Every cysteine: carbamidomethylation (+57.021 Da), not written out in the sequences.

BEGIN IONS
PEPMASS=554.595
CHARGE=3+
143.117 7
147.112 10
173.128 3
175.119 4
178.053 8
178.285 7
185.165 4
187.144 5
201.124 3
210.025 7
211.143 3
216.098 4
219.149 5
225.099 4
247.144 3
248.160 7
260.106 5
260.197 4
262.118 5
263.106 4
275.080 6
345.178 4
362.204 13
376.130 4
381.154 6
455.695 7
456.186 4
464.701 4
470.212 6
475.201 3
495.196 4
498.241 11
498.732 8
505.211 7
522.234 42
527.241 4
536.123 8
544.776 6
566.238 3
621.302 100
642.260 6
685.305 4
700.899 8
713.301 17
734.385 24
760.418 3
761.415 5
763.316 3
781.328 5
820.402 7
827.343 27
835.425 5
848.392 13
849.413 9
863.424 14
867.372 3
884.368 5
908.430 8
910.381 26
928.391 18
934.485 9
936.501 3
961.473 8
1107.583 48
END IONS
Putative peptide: FNAHGDANTIVCNTK
Estimated confidence: 99%
Other contenders: nothing close
Molecular formula: C69H108N22O24S; Monoisotopic mass: 1660.7628 Da; Intensity explained: 58%; Bonds covered: 12 of 14; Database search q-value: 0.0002
Annotation: y1 at 147.112, y2 at 248.160, y3 at 362.204, y4 at 522.234, y5 at 621.302, y6 at 734.385, y7 at 835.425, b2 at 262.118, b4 at 470.212, b5 at 527.241, b6 at 642.260, b7 at 713.301, b8 at 827.343, b9 at 928.391, b9^2 at 464.701, y3-17 at 345.178, y4-17 at 505.211, b9-18 at 910.381, b9-18^2 at 455.695, b9-17^2 at 456.186, a7 at 685.305, int. NT at 216.098, int. VC at 260.106, int. CN at 275.080, int. CNT at 376.130, int. AHGD at 381.154, int. VCNT at 475.201

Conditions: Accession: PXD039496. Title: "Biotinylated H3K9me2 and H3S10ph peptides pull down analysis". organism=Mus musculus. Recorded for this sample: strain: EGFP-SSC cell line; material: spermatogonial stem cell lysate; treatment: H3S10ph peptide bait; time: 48 h differentiation co-culture; extract: biotin-streptavidin peptide pull-down, on-bead digest. The protease used was trypsin. Instrument | Orbitrap Fusion Lumos. The software merged each recognised isotope cluster into one peak at charge 1.